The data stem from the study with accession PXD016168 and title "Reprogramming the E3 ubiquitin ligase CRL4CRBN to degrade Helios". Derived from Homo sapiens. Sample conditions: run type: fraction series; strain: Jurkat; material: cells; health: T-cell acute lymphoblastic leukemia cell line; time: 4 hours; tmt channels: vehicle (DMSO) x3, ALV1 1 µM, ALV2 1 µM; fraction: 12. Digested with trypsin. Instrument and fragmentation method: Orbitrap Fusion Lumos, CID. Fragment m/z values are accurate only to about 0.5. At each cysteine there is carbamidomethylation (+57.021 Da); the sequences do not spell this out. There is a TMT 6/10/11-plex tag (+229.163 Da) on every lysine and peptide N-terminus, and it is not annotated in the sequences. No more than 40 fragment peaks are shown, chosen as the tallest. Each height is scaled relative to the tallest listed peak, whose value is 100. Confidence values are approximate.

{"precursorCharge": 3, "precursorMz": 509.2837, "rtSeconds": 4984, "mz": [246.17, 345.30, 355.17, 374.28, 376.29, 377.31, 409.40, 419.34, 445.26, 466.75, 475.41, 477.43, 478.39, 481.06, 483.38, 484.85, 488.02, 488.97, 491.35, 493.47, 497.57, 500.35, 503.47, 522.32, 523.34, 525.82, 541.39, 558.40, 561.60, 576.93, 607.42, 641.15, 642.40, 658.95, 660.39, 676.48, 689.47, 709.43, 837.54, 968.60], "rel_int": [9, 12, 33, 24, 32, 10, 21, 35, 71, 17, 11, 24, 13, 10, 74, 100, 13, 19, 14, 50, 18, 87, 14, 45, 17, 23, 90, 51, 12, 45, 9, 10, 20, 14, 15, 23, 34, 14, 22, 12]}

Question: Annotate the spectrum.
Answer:
* 246.17 = y2
* 374.28 = y3
* 445.26 = y4
* 558.40 = y5
* 689.47 = y6
* 345.30 = y6++
* 409.40 = y7++
* 522.32 = y9++
* 483.38 = b3
* 709.43 = b5
* 837.54 = b6
* 419.34 = b6++
* 968.60 = b7
* 484.85 = b7++
* 541.39 = b8++
* 576.93 = b9++
* 641.15 = b10++
* 676.48 = b11++
* 503.47 = prec-H2O+++

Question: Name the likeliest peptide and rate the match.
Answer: GPVPEQMLAQAR (99%)

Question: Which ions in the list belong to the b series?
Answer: b3, b5, b6, b7, b8, b9, b10 and b11.

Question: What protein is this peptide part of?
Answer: Tubulin epsilon and delta complex protein 1 (TEDC1, Q86SX3), residues 121 to 132.